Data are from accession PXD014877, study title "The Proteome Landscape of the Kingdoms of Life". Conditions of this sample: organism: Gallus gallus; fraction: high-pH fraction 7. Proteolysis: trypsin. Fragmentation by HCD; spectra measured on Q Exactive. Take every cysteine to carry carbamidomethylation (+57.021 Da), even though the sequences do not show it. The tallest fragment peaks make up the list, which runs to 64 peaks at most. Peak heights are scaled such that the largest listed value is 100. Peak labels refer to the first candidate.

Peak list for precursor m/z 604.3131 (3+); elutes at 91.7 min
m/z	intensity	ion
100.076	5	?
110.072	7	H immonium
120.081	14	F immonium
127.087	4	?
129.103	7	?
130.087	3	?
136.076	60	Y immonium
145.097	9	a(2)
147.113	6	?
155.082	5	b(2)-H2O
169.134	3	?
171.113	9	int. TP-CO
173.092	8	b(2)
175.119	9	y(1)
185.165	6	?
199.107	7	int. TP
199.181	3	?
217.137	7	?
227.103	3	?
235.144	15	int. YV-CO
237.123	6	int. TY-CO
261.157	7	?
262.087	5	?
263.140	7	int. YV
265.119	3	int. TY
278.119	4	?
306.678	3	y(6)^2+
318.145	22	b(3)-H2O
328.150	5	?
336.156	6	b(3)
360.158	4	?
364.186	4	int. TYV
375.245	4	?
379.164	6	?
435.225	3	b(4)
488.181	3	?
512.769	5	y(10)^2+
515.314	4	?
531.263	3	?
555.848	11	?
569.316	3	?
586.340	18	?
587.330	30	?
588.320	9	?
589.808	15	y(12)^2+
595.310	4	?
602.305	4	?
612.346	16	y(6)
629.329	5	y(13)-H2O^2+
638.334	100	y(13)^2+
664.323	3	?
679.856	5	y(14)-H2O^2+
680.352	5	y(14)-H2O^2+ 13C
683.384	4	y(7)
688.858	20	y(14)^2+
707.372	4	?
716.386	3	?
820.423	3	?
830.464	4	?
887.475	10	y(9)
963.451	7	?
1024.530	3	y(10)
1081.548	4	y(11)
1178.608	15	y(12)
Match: ATYVTPPGHGFAPGPVSR, firm, 99%
Molecular formula: C83H123N23O23
Calculated mass: 1809.9162 Da
Precursor error: +0.7 ppm
Cleavages seen: 11 of 17
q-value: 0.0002
Protein: Gcp-like domain-containing protein (LOC121108714, A0A8V0WZH1)
Residues: 30-47